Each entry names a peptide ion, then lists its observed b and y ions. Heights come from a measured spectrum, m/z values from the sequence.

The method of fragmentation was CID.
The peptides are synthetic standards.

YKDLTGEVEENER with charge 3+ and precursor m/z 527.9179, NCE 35
175.119 70 y1
260.642 50 b4^2
274.127 40 y4^2
292.166 80 b2
304.162 70 y2
311.166 40 b5^2
338.648 120 y5^2
339.676 60 b6^2
388.183 480 y6^2
404.198 240 b7^2
407.193 50 b3
418.204 320 y3
452.704 50 y7^2
453.732 460 b8^2
481.215 160 y8^2
518.253 909 b9^2
520.277 100 b4
547.247 729 y4
582.775 160 b10^2
588.281 40 y10^2
621.324 270 b5
639.796 160 b11^2
645.794 50 y11^2
676.290 999 y5
678.346 180 b6
704.317 130 b12^2
709.842 50 y12^2
775.358 180 y6
807.388 380 b7
904.401 20 y7
906.457 150 b8
1035.499 10 b9

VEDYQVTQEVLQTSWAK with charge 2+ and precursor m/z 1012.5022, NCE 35
344.145 50 b3
404.229 100 y3
491.261 220 y4
507.209 40 b4
592.309 410 y5
635.267 110 b5
720.367 420 y6
734.336 330 b6
759.402 30 y13^2
833.452 639 y7
835.383 90 b7
840.933 90 y14^2
898.447 30 y15^2
932.520 280 y8
963.442 210 b8
1061.563 370 y9
1092.484 190 b9
1189.621 290 y10
1191.553 380 b10
1290.669 999 y11
1304.637 300 b11
1389.737 410 y12
1432.695 260 b12
1517.796 160 y13
1533.743 200 b13
1620.775 80 b14
1680.859 20 y14
1795.886 20 y15
1806.854 50 b15
1877.892 60 b16

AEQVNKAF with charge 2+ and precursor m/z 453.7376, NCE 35
166.086 589 y1
201.087 190 b2
237.123 170 y2
240.134 10 y4^2
329.146 160 b3
335.680 50 b6^2
353.698 360 y6^2
365.218 60 y3
371.198 330 b7^2
418.219 70 y7^2
428.214 210 b4
479.261 250 y4
542.257 80 b5
578.330 320 y5
670.352 240 b6
706.388 370 y6
741.389 999 b7

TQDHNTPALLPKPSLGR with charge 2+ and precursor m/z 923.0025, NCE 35
345.140 10 b3
432.257 20 y4
482.199 50 b4
529.309 300 y5
574.861 20 y11^2
596.242 140 b5
625.385 30 y12^2
657.404 40 y6
682.406 50 y13^2
697.290 280 b6
750.936 729 y14^2
754.457 999 y7
794.343 20 b7
807.436 20 b15^2
808.449 190 y15^2
865.380 80 b8
867.541 380 y8
872.479 20 y16^2
978.464 180 b9
980.625 120 y9
1051.662 40 y10
1091.548 519 b10
1148.715 979 y11
1188.601 10 b11
1249.763 260 y12
1316.696 140 b12
1363.806 150 y13
1500.865 20 y14
1613.865 20 b15
1615.891 10 y15
1670.886 40 b16

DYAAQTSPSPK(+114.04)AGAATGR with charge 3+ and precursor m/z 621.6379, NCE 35
232.140 10 y2
279.098 280 b2
333.188 40 y3
350.135 300 b3
404.225 120 y4
421.172 230 b4
423.233 30 y8^2
471.759 999 y9^2
475.262 90 y5
515.275 90 y10^2
532.284 460 y6
549.230 120 b5
563.802 599 y11^2
603.321 230 y7
607.318 410 y12^2
630.796 30 b11^2
650.278 160 b6
657.842 999 y13^2
666.315 200 b12^2
694.826 30 b13^2
721.871 380 y14^2
730.344 50 b14^2
737.310 130 b7
757.390 549 y15^2
765.863 30 b15^2
792.908 779 y16^2
816.387 30 b16^2
921.395 160 b9
942.512 10 y9
1126.596 20 y11

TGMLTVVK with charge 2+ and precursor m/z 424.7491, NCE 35
147.113 180 y1
159.076 220 b2
223.652 20 y4^2
246.181 180 y2
280.194 20 y5^2
290.117 260 b3
345.250 260 y3
374.225 140 y7^2
403.201 310 b4
446.297 440 y4
504.249 50 b5
559.381 999 y5
603.317 70 b6
690.422 809 y6
702.385 170 b7
747.443 230 y7

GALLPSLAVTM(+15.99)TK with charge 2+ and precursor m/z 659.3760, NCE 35
242.150 140 b3
355.234 210 b4
395.196 40 y3
452.287 10 b5
482.263 100 y9^2
496.244 70 y4
539.319 90 b6
595.312 80 y5
652.403 40 b7
666.349 60 y6
723.440 40 b8
779.433 20 y7
822.508 60 b9
866.465 20 y8
923.556 40 b10
963.518 999 y9
1070.591 10 b11
1076.602 40 y10

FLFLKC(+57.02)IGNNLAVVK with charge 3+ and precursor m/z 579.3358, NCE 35
246.181 10 y2
261.160 120 b2
408.228 40 b3
416.287 30 y4
490.275 20 b8^2
521.312 20 b4
529.371 30 y5
544.300 20 y10^2
547.297 20 b9^2
604.318 20 b10^2
608.348 70 y11^2
643.414 30 y6
660.860 20 b11^2
664.890 120 y12^2
738.424 999 y13^2
745.913 20 b13^2
757.457 30 y7
795.447 140 b14^2
809.438 10 b6
814.478 40 y8